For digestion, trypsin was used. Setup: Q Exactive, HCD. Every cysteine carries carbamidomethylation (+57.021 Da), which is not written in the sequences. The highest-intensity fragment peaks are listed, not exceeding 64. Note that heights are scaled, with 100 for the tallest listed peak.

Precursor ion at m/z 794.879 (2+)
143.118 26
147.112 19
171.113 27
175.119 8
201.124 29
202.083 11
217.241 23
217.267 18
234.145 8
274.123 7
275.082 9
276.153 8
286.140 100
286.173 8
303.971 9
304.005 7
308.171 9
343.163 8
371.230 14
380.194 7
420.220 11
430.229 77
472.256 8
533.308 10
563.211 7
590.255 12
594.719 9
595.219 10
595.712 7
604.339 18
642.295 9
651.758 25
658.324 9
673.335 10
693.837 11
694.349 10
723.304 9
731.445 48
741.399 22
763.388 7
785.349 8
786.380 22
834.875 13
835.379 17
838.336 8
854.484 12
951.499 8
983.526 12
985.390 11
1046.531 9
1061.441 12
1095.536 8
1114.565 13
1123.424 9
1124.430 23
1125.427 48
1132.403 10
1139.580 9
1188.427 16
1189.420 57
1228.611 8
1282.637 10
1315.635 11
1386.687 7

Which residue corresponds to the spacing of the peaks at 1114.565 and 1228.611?
They sit 114.046 apart, and that matches asparagine (N) (residue mass 114.043).

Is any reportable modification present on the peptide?
Negative.

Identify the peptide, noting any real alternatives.
MAASNMELHALSTGR
How sure: 0.99

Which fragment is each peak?
175.119 y1
420.220 y4
533.308 y5
604.339 y6
741.399 y7
854.484 y8
983.526 y9
1114.565 y10
1228.611 y11
1315.635 y12
658.324 y12^2
1386.687 y13
693.837 y13^2
274.123 b3

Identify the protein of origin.
Proteasome subunit beta type-10 (PSMB10, Q3T0T1), residues 97 to 111; it is shared, with other genes numbering 1.

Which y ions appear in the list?
y1, y4, y5, y6, y7, y8, y9, y10, y11, y12 and y13.

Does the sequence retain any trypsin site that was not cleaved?
No missed sites.

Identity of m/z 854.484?
m/z 854.484 is assigned as y8, that is, the last 8 residues (LHALSTGR), charge 1+.